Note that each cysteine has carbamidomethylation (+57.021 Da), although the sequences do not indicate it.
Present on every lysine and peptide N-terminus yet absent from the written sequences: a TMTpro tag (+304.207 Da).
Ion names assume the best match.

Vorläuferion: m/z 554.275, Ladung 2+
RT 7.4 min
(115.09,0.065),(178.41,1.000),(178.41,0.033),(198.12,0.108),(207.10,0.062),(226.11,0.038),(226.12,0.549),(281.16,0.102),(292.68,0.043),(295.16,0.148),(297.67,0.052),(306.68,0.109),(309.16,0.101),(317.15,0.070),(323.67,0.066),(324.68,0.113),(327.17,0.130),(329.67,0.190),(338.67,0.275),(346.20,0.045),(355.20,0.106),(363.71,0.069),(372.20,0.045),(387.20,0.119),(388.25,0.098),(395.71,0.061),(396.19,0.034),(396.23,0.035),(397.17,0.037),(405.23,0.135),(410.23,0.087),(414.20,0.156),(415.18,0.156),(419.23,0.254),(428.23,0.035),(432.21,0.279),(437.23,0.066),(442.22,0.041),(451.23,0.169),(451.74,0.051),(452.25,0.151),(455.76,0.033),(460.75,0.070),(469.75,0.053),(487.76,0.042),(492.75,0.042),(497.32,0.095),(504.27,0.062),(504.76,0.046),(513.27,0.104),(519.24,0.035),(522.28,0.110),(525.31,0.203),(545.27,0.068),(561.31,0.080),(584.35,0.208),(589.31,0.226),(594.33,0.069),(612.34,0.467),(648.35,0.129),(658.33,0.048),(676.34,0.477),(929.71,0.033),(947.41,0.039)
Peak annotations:
- y2, 207.10
- PQT-H2O internal, 309.16
- y3-H2O, 317.15
- PQT internal, 327.17
- b4++, 387.20
- y4-H2O, 414.20
- y4-NH3, 415.18
- y4, 432.21
- b5-H2O++, 442.22
- b5++, 451.23
- b1, 452.25
- b6-H2O++, 492.75
- y5, 519.24
- p-CH4SO++, 522.28
- b2-CH4SO, 525.31
- p-H2O++, 545.27
- a2, 561.31
- b2, 589.31
- b3-CH4SO, 612.34
- a3, 648.35
- b3-H2O, 658.33
- b3, 676.34
Ranking:
  M[+15.9949]HSPQTS	0.98
Modified residues: oxidation on M1
Elemental formula: C39[13C]7H75N11[15N]2O16S
Explained intensity: 40%
Source protein: Alanine--tRNA ligase, cytoplasmic (AARS1, P49588)
Protein's organism: Homo sapiens
Cleavage: one end was not made by the enzyme

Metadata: Species of origin: Homo sapiens. Experimental condition: strain: HCT116; material: cell lysate; extract: soluble fraction after 48-58 °C heat gradient; multiplexed treatments: water control, O-acetyl-ADP-ribose, ADP-ribose, nicotinamide, NAD, AMP (1 mM each). Proteolytic enzyme: trypsin. Instrument: Orbitrap Fusion Lumos; fragmentation: HCD.